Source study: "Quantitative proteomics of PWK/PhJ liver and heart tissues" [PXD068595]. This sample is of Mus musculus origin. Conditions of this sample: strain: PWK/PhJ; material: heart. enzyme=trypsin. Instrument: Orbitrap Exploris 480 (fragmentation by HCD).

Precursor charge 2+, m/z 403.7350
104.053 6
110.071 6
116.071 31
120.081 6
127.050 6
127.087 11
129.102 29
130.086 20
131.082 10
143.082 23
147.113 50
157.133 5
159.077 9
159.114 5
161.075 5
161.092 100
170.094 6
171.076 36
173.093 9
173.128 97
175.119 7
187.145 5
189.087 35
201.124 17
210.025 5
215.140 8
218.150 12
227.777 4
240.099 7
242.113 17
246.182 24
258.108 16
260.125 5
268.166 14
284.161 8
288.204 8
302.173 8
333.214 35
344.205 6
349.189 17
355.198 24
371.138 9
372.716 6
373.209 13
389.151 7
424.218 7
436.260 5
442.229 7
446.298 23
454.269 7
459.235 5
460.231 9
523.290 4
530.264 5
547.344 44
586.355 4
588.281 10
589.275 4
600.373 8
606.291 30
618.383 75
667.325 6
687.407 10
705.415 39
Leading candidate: TSATLSVK, 0.99
Modifications: none
Intensity explained: 68%
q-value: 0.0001
Protein: Obscurin (Obscn, A2AAJ9)
Taxon: Mus musculus
Identified fragments: 129.102 y_1-H2O | 130.086 y_1-NH3 | 131.082 int SA-CO | 147.113 y_1 | 159.077 int SA | 161.092 a_2 | 171.076 b_2-H2O | 173.093 int AT | 173.128 int LS-CO | 189.087 b_2 | 201.124 int LS | 215.140 y_4-NH3(2+) | 242.113 b_3-H2O | 246.182 y_2 | 260.125 b_3 | 284.161 int TLS-H2O | 302.173 int TLS | 333.214 y_3 | 344.205 y_7-H2O(2+) | 373.209 int SATL | 446.298 y_4 | 547.344 y_5 | 600.373 y_6-H2O | 618.383 y_6 | 687.407 y_7-H2O | 705.415 y_7